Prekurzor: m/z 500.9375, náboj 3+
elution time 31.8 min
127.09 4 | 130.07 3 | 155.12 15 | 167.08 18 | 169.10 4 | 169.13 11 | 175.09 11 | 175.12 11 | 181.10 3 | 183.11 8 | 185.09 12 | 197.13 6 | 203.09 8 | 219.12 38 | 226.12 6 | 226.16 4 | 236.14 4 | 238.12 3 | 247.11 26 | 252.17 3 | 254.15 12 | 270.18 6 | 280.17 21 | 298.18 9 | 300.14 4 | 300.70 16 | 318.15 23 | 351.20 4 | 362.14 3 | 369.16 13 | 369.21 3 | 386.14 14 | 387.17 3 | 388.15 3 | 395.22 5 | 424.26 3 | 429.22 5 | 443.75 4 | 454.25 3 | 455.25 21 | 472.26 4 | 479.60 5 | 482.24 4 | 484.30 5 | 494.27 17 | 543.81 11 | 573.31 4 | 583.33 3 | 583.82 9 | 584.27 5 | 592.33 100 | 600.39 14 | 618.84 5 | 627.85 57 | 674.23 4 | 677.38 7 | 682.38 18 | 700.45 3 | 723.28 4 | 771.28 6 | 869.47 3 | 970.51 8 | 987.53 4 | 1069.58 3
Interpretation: M(ox)VAPVTGNDVGIRR (almost certain)
PTMs: oxidation on M1; Monoisotopic mass: 1499.7878 Da; Error: +1.9 ppm; Protein's organism: Homo sapiens; Measured neutral mass: 1499.791 Da
Marked peaks:
  169.10 internal AP
  169.13 internal PV-CO
  175.12 y1
  183.11 b2-CH4SO
  197.13 internal PV
  219.12 a2
  247.11 b2
  254.15 b3-CH4SO
  270.18 internal VGI
  280.17 internal PVT-H2O
  298.18 internal PVT
  300.14 b3-H2O
  300.70 y5++
  318.15 b3
  351.20 b4-CH4SO
  369.21 internal APVT
  388.15 internal TGND
  395.22 y11+++
  443.75 y8++
  479.60 prec-CH4SO+++
  484.30 y4-NH3
  494.27 y9++
  543.81 y10++
  583.33 y11-H2O++
  583.82 y11-NH3++
  584.27 internal PVTGND
  592.33 y11++
  600.39 y5
  618.84 y12-H2O++
  627.85 y12++
  677.38 y13++
  869.47 y8-NH3
  970.51 y9-NH3
  987.53 y9
  1069.58 y10-NH3

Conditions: This sample is of Homo sapiens origin. Note that fragmentation was by HCD.